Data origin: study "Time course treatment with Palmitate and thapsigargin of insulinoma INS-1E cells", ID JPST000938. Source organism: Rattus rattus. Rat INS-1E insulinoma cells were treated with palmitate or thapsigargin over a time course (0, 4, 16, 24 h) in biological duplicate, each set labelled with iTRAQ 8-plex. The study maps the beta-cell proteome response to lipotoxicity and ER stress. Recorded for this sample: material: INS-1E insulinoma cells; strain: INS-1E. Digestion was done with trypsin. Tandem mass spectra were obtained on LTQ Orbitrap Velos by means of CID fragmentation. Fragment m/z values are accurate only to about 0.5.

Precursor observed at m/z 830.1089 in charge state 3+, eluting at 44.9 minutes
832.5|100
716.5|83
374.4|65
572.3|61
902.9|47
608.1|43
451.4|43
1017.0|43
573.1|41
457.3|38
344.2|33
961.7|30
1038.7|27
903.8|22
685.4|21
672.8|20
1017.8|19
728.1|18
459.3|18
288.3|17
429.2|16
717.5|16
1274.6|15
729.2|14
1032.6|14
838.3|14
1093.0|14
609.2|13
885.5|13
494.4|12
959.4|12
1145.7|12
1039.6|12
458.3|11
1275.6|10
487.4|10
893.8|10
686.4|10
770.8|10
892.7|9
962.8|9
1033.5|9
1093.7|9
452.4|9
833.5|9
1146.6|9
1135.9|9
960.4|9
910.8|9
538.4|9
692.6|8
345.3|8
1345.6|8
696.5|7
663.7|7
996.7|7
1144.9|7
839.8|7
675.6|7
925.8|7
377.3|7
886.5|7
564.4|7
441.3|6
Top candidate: (+42.01)-ADDIDIEAM(+15.99)LEAPYK(+304.21)K(+304.21)
Confidence in the match: 0.99
Not ruled out: none found
Modified residues: acetylation on the N-terminus, oxidation on M9, an iTRAQ 8-plex tag on K15 and an iTRAQ 8-plex tag on K16
Elemental formula: C96[13C]14H178N24[15N]2O36S
Share of listed intensity explained: 41%
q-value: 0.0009
Explained peaks:
* 451.4 = y1
* 608.1 = y5++
* 838.3 = y9++
* 902.9 = y10++
* 959.4 = y11++
* 1017.0 = y12++
* 344.2 = b3
* 457.3 = b4
* 572.3 = b5
* 685.4 = b6
* 885.5 = b8
* 1032.6 = b9
* 1145.7 = b10
* 1274.6 = b11
* 1345.6 = b12
* 564.4 = b10-H2O++
* 429.2 = a4
* 452.4 = y1 M+1
* 458.3 = b4 M+1
* 686.4 = b6 M+1
* 886.5 = b8 M+1
* 1033.5 = b9 M+1
* 1146.6 = b10 M+1
* 1275.6 = b11 M+1